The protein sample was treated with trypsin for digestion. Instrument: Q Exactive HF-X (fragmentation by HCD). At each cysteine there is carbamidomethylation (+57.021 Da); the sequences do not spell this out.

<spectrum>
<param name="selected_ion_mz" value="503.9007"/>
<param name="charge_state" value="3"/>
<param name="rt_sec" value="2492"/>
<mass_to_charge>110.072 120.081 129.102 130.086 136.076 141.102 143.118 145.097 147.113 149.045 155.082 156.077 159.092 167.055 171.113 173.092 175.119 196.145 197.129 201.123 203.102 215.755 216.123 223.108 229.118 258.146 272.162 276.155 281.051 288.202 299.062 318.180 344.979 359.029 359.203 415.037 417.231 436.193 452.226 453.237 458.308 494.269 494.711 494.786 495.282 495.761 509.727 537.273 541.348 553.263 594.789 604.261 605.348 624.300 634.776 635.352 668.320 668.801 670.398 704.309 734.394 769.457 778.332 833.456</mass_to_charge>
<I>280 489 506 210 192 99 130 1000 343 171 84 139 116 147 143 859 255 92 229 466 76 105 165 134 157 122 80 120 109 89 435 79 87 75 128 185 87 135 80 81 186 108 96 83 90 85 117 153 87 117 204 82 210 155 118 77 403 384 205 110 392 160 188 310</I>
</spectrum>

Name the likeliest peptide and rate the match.
QLSYFHDDVEEK (prob. 99%)

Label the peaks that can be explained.
- y1, 147.113
- y2, 276.155
- y3²⁺, 203.102
- y7²⁺, 436.193
- y8²⁺, 509.727
- y10²⁺, 634.776
- y1-H2O, 129.102
- y1-NH3, 130.086
- y2-H2O, 258.146
- b8-H2O²⁺, 494.711
- H immonium, 110.072
- F immonium, 120.081
- Y immonium, 136.076
Likely interfering peptide: TAVEM(ox)GLLR, charge 2, m/z 503.27; its peaks: b2 173.092, y1 175.119, b3 272.162, y2 288.202, y4 458.308, y5 605.348, y7 833.456